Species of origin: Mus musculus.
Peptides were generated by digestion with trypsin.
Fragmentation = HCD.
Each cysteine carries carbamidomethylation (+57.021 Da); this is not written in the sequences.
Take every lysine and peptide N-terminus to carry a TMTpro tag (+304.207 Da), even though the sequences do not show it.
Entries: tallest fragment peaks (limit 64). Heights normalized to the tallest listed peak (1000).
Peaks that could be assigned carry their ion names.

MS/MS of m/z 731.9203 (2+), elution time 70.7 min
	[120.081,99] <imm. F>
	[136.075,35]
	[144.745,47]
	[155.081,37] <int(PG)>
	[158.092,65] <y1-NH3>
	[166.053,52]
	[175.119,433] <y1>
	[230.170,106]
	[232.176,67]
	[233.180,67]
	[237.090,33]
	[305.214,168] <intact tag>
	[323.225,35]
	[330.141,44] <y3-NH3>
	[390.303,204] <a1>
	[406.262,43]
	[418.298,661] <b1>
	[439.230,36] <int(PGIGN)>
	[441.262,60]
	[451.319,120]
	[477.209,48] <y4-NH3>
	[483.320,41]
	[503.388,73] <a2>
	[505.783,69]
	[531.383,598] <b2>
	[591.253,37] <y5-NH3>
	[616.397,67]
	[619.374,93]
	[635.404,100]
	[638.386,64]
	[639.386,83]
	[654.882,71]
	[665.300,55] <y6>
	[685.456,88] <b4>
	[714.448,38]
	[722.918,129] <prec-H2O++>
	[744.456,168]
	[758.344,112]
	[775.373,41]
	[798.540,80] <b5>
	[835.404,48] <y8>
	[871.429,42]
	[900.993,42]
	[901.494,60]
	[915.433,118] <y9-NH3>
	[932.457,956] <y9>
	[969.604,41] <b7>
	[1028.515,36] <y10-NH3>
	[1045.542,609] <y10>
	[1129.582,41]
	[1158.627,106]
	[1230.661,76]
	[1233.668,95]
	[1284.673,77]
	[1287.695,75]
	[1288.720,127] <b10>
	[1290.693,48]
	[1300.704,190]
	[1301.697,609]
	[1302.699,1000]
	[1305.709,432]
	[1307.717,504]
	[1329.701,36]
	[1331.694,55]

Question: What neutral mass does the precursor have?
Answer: 1461.826 Da [(m/z − 1.00728) × 2].

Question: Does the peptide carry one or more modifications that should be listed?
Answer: No reportable modification.

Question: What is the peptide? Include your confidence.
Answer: {"IIPGIGNFGDR": "99%"}

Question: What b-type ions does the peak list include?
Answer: b1, b2, b4, b5, b7 and b10.

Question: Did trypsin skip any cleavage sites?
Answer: No missed sites.